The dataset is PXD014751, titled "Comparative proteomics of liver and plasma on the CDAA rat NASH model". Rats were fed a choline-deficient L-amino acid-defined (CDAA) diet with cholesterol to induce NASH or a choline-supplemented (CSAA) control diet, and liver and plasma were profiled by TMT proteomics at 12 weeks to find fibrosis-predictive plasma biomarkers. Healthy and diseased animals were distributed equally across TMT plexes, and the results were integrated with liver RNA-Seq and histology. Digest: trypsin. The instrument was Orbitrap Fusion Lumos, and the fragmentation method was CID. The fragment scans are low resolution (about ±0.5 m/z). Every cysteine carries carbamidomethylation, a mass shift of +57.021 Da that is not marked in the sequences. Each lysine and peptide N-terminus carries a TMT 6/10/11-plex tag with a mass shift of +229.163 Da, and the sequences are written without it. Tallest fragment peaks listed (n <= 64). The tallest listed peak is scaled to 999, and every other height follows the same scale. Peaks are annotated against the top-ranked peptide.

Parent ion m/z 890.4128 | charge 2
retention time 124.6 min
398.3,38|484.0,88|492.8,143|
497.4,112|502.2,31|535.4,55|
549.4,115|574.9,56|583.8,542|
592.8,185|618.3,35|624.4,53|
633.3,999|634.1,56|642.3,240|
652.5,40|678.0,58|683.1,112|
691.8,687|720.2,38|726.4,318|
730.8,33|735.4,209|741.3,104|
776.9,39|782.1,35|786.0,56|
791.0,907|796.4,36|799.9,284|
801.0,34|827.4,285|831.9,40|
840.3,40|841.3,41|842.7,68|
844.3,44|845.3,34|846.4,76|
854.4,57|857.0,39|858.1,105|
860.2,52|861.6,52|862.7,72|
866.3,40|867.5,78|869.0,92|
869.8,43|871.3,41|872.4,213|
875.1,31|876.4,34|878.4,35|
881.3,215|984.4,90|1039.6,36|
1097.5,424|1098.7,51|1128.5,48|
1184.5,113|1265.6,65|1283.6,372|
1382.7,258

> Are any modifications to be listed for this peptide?
Nope.

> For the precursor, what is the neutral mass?
With 1.00728 as the proton mass, (m/z − 1.00728) × 2 = 1778.811 Da.

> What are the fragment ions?
| m/z | ion |
|---|---|
| 398.3 | y3 +SEY |
| 497.4 | y4 +V |
| 796.4 | y7 +ISV |
| 1039.6 | y9 +QD |
| 741.3 | b5 |
| 984.4 | b7 +QD |
| 492.8 | b7^2 |
| 1097.5 | b8 +I |
| 549.4 | b8^2 |
| 1184.5 | b9 +S |
| 592.8 | b9^2 |
| 1283.6 | b10 +V |
| 642.3 | b10^2 |
| 1382.7 | b11 +V |
| 691.8 | b11^2 |
| 735.4 | b12^2 +S |
| 799.9 | b13^2 +E |
| 583.8 | b9-H2O^2 |
| 1265.6 | b10-H2O |
| 726.4 | b12-H2O^2 |
| 791.0 | b13-H2O^2 |
| 841.3 | a6 |
| 881.3 | precursor-H2O^2 |
| 1098.7 | b8 isotope |

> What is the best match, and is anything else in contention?
HDSGDQDISVVSEY [confident]

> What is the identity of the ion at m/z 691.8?
The peak at m/z 691.8 is b11^2: the first 11 residues (HDSGDQDISVV), charge 2+.

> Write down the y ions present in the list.
y3, y4, y7 and y9.

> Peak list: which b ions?
b5, b7, b8, b9, b10, b11, b12 and b13.